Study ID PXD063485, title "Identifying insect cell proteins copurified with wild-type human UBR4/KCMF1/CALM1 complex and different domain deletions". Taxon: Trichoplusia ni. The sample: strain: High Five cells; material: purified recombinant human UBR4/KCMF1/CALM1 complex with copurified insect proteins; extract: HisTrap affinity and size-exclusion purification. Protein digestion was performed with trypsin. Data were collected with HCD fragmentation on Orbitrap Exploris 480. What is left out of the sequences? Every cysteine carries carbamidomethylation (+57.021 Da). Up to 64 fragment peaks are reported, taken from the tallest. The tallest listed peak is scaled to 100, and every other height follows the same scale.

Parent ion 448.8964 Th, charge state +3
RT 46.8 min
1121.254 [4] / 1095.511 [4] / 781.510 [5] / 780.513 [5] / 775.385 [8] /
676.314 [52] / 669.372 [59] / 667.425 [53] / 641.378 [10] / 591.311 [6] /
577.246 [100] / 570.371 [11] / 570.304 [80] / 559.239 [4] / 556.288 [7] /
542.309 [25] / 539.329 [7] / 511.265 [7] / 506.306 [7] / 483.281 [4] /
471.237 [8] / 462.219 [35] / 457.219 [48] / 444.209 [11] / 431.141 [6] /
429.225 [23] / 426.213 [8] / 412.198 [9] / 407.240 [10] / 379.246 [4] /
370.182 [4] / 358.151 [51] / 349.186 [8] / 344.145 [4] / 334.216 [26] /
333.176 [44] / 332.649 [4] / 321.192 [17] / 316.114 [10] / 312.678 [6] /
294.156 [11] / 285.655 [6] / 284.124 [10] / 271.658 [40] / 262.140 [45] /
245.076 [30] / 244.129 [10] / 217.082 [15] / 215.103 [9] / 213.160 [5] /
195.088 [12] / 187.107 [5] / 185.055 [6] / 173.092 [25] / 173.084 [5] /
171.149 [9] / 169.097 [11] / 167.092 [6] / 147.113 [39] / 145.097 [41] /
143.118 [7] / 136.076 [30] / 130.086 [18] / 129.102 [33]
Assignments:
- y1 +K, 147.11
- y2 +D, 262.14
- y3 +A, 333.18
- y3++, 167.09
- y4 +E, 462.22
- y5 +D, 577.25
- y6 +V, 676.31
- y7 +V, 775.39
- y11++, 591.31
- b3 +YGH, 358.15
- b4 +V, 457.22
- b5 +L, 570.30
- b5++, 285.66
- b6 +V, 669.37
- y1-H2O, 129.10
- y1-NH3, 130.09
- y2-H2O, 244.13
- y4-H2O, 444.21
- y5-H2O, 559.24
- a4, 429.23
- a5, 542.31
- a6, 641.38
- internal VD-CO, 187.11
- internal GH, 195.09
- internal VL, 213.16
- internal VD, 215.10
- internal DE-CO, 217.08
- internal DE, 245.08
- internal GHV, 294.16
- internal DEA, 316.11
- internal VDE, 344.15
- internal GHVL, 407.24
- internal DEAD, 431.14
- Imm-Y, 136.08
Sequence: YGHVLVVDEADK (prob. 0.99)
Cleavages seen: 10 of 11
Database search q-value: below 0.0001
From protein: von Willebrand factor A domain-containing protein 8 (LOC113501696, A0A7E5WDE9)
Location: 819-830
Organism: Trichoplusia ni
Measured neutral mass: 1343.667 Da
Stretches of unproven order: G2-H3